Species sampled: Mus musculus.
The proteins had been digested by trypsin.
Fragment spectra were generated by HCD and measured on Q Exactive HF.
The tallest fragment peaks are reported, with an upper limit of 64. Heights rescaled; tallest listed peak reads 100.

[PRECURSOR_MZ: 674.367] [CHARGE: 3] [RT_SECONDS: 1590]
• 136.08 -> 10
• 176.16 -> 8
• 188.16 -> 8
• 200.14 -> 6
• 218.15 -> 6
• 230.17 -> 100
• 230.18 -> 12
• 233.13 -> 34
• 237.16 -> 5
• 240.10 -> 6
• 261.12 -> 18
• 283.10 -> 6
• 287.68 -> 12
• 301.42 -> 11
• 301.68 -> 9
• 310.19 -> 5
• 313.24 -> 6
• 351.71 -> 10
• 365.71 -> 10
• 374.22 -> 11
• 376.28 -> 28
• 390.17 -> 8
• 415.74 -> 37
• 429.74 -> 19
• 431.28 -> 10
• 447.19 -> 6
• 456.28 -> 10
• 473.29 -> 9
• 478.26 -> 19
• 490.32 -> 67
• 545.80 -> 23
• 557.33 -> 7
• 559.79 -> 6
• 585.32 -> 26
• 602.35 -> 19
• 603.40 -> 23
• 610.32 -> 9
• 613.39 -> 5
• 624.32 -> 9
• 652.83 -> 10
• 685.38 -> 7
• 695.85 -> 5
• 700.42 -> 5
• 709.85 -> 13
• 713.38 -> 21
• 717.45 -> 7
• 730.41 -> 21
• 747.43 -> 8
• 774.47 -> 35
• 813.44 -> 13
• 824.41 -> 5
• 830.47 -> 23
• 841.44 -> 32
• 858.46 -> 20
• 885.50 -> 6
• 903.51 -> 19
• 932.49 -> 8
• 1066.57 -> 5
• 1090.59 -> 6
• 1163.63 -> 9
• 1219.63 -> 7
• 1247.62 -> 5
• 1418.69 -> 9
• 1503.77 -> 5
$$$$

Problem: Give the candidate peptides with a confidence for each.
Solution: [TMT6plex]-SREQQPYEGNINK[TMT6plex] (confident)

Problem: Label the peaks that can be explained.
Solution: 376.28 (y(1) +K[TMT6plex]) | 490.32 (y(2) +N) | 603.40 (y(3) +I) | 717.45 (y(4) +N) | 774.47 (y(5) +G) | 903.51 (y(6) +E) | 1066.57 (y(7) +Y) | 1163.63 (y(8) +P) | 237.16 (b(2)++ +[TMT6plex]-SR) | 602.35 (b(3) +E) | 301.68 (b(3)++) | 730.41 (b(4) +Q) | 365.71 (b(4)++) | 858.46 (b(5) +Q) | 429.74 (b(5)++) | 478.26 (b(6)++ +P) | 559.79 (b(7)++ +Y) | 1247.62 (b(8) +E) | 624.32 (b(8)++) | 652.83 (b(9)++ +G) | 1418.69 (b(10) +N) | 709.85 (b(10)++) | 473.29 (y(2)-NH3) | 700.42 (y(4)-NH3) | 885.50 (y(6)-H2O) | 456.28 (b(2)-NH3) | 585.32 (b(3)-NH3) | 713.38 (b(4)-NH3) | 841.44 (b(5)-NH3) | 830.47 (a(5)) | 1219.63 (a(8)) | 233.13 (internal PY-CO) | 261.12 (internal PY) | 390.17 (internal PYE) | 447.19 (internal PYEG) | 136.08 (immonium Y) | 230.17 (cleaved tag)